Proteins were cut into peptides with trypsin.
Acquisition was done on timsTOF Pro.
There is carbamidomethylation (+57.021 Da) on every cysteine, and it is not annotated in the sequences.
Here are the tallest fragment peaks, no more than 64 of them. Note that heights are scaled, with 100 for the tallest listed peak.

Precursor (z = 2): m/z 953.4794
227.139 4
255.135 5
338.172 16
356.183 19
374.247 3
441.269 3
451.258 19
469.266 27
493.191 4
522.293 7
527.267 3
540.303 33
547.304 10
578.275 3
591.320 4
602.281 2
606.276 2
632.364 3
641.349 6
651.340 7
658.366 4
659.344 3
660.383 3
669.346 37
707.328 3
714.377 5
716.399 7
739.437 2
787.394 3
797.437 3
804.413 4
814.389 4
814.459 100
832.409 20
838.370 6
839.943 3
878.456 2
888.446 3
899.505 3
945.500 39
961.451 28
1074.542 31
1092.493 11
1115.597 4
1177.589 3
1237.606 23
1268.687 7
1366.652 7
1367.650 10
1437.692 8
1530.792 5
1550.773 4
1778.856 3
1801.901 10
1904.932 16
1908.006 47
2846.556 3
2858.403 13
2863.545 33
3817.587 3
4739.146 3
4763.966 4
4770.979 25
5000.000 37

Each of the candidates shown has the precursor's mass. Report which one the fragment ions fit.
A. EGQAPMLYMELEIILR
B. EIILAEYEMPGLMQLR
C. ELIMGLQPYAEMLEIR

B, peptide EIILAEYEMPGLMQLR.

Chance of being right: 0.85
Identified fragments: 493.191 internal-AEYE, 527.267 internal-PGLMQ, 547.304 y4, 660.383 y5, 797.437 y7-NH3, 814.459 y7, 945.500 y8, 1074.542 y9, 1237.606 y10, 1366.652 y11, 1367.650 y11 M+1, 1437.692 y12, 1550.773 y13